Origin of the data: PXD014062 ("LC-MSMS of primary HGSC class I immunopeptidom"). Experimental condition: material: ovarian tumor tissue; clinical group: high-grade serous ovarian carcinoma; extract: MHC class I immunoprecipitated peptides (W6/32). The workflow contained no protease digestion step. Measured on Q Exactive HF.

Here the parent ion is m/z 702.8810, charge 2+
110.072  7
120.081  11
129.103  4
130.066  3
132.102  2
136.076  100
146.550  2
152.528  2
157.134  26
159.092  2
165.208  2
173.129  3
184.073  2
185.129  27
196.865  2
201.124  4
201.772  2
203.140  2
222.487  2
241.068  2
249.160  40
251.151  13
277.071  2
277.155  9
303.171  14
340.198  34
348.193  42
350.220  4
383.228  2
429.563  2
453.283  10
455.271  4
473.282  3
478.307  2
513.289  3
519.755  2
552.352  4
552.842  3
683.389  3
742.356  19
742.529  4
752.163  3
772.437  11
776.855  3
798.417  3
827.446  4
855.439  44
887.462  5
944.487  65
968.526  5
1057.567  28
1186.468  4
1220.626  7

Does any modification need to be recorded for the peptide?
Negative.

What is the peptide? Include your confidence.
ALYIGDGYVIHLA
Assignment confidence: 99%
Other candidates: -

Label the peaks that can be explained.
y2+ = 203.14, y3+ = 340.20, y4+ = 453.28, y5+ = 552.35, y7+ = 772.44, y8+ = 887.46, y9+ = 944.49, y10+ = 1057.57, y11+ = 1220.63, b2+ = 185.13, b3+ = 348.19, a2+ = 157.13, int(LY-CO) = 249.16, int(IH) = 251.15, int(LY) = 277.16, int(VIH) = 350.22, imm(H) = 110.07, imm(Y) = 136.08

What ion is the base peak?
You are looking at imm(Y) at m/z 136.076, which corresponds to the immonium ion of tyrosine.

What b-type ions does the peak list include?
b2 and b3.